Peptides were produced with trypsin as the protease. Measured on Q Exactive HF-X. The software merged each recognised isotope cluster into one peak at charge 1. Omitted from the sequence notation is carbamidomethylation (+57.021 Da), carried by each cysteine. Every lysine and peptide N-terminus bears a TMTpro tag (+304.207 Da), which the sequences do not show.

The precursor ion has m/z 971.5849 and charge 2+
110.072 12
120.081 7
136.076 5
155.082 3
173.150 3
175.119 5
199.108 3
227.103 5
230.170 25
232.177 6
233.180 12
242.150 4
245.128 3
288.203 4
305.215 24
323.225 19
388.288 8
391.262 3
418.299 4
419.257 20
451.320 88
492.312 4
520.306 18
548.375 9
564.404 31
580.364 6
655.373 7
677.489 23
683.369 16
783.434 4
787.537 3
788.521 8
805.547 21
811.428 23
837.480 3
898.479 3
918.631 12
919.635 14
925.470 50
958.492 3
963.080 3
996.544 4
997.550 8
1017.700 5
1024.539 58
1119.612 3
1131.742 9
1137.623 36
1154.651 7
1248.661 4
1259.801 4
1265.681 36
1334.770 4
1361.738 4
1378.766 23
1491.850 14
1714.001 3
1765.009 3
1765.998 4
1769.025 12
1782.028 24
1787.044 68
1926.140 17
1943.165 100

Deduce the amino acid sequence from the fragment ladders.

The 2+ precursor ion, m/z 971.5849, has neutral mass 1941.155 Da.

From a start of water plus a proton (19.018), the y ions read from the C-terminal end:
y1 451.320: +432.302 = K(+304.21)
y2 564.404: +113.084 = L/I
y3 677.489: +113.085 = L/I
y4 805.547: +128.058 = Q
y5 918.631: +113.084 = L/I
y6 1017.700: +99.069 = V
y7 1131.742: +114.042 = N
y8 1259.801: +128.059 = Q
MH+ - last y ion: 682.36 = an unresolved gap

b ions read from the N-terminal end; the starting point is a proton (1.007):
b1 419.257: +418.250 = N with the terminal +304.21
b2 520.306: +101.049 = T
b3 683.369: +163.063 = Y
b4 811.428: +128.059 = Q
b5 925.470: +114.042 = N
b6 1024.539: +99.069 = V
b7 1137.623: +113.084 = L/I
b8 1265.681: +128.058 = Q
b9 1378.766: +113.085 = L/I
b10 1491.850: +113.084 = L/I
The whole peptide (MH+ - H2O) lies 432.30 above the last b ion, matching K(+304.21)

This spectrum was matched to NTYQNVLQLIK, which has a computed mass of 1941.154 Da. Note that the steps do not separate L from I.

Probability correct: 0.99
Ions assigned:
y1+	451.320
y2+	564.404
y3+	677.489
y4+	805.547
y5+	918.631
y6+	1017.700
y7+	1131.742
y8+	1259.801
b1+	419.257
b2+	520.306
b3+	683.369
b4+	811.428
b5+	925.470
b6+	1024.539
b7+	1137.623
b8+	1265.681
b9+	1378.766
b10+	1491.850
y4-H2O+	787.537
y4-NH3+	788.521
b7-H2O+	1119.612
b8-NH3+	1248.661
b9-NH3+	1361.738
a1+	391.262
a2+	492.312
a3+	655.373
a4+	783.434
a6+	996.544
p-NH3++	963.080
int. LQ	242.150
Imm-Y	136.076
tag ion	305.215
y5+ isotope	919.635